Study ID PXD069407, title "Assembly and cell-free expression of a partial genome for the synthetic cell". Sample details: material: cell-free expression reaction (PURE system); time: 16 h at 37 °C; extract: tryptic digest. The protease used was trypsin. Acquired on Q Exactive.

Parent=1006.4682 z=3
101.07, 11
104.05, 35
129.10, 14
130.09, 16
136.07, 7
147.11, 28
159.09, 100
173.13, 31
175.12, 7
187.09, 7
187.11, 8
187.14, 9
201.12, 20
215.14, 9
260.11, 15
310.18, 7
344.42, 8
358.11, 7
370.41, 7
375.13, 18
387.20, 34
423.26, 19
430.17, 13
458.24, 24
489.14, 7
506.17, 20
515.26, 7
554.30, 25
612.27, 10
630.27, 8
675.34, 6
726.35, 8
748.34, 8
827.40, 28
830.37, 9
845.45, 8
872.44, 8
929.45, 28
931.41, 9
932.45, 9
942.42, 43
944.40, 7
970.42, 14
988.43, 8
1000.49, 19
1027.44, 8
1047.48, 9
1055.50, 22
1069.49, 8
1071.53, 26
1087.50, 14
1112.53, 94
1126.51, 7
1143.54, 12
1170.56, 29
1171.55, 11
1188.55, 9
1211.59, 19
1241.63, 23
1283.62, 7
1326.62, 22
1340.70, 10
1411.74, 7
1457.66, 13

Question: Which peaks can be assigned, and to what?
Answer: immonium W 159.09, y10 1112.53, y8 942.42, immonium M 104.05, b3 387.20, a2 173.13, y7 827.40, y1 147.11, y4 554.30, b4 458.24, y12 1326.62, y9 1055.50, internal MQMD 506.17, b2 201.12, y3 423.26, y11 1211.59, internal QMD 375.13, y1-NH3 130.09, internal MQ 260.11, b11 1087.50, b10-H2O 970.42, y1-H2O 129.10, internal WAGD 430.17, y13 1457.66, immonium Q 101.07, b6-H2O 612.27, internal TI-CO 187.14, b12 1188.55, b9 931.41, b8 830.37, internal TI 215.14, b11-H2O 1069.49, y6 726.35, b10 988.43, immonium Y 136.07, b5 515.26, y2 310.18, b13-H2O 1283.62

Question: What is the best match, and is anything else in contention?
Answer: SLWAGDAETGVTIMQMDVGLDTGDMLYK
Chance of being right: 0.99

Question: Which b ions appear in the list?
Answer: b2, b3, b4, b5, b8, b9, b10, b11 and b12.